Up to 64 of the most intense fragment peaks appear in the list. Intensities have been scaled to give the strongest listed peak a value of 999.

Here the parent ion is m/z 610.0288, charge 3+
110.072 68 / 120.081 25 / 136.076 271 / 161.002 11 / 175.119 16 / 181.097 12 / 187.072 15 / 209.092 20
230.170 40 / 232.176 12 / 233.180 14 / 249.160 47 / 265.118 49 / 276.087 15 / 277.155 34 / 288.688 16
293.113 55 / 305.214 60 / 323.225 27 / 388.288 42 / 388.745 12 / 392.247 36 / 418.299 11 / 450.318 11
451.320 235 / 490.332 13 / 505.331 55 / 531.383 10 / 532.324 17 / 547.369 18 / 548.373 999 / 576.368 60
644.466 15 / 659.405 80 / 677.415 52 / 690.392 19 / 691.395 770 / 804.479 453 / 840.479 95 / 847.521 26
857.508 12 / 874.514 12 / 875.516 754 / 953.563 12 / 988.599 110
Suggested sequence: (+304.21)-SLADLAIYEPK(+304.21), 0.99
Modifications: a TMTpro tag on the N-terminus and a TMTpro tag on K11; Theoretical neutral mass: 1827.0639 Da; Mass error: +0.4 ppm; Share of listed intensity explained: 90%; Bond coverage: 10 of 10; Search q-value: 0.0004; Source protein: Large ribosomal subunit protein bL20m (MRPL20, A0A9F2QXN7); Taxon: Python bivittatus; Observed mass: 1827.065 Da; Order taken from the database: none
Fragment ions:
110.072 68 [?] / 120.081 25 [?] / 136.076 271 [Y immonium] / 161.002 11 [?] / 175.119 16 [?] / 181.097 12 [?] / 187.072 15 [AD internal] / 209.092 20 [?]
230.170 40 [?] / 232.176 12 [?] / 233.180 14 [?] / 249.160 47 [IY-CO internal] / 265.118 49 [YE-CO internal] / 276.087 15 [?] / 277.155 34 [IY internal] / 288.688 16 [?]
293.113 55 [YE internal] / 305.214 60 [tag ion] / 323.225 27 [?] / 388.288 42 [?] / 388.745 12 [?] / 392.247 36 [b1] / 418.299 11 [?] / 450.318 11 [?]
451.320 235 [y1] / 490.332 13 [?] / 505.331 55 [b2] / 531.383 10 [?] / 532.324 17 [?] / 547.369 18 [?] / 548.373 999 [y2] / 576.368 60 [b3]
644.466 15 [?] / 659.405 80 [y3-H2O] / 677.415 52 [y3] / 690.392 19 [?] / 691.395 770 [b4] / 804.479 453 [b5] / 840.479 95 [y4] / 847.521 26 [a6]
857.508 12 [b6-H2O] / 874.514 12 [?] / 875.516 754 [b6] / 953.563 12 [y5] / 988.599 110 [b7]

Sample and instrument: Origin (species): Python bivittatus. The sample: material: heart ventricle tissue; mixed: pooled feeding timepoints (TMT multiplex). Enzymatic digestion was performed using trypsin. The mass spectrometer used for acquisition was Q Exactive HF-X. Multiply charged fragments may be listed at their singly charged m/z, since the data were charge-deconvoluted.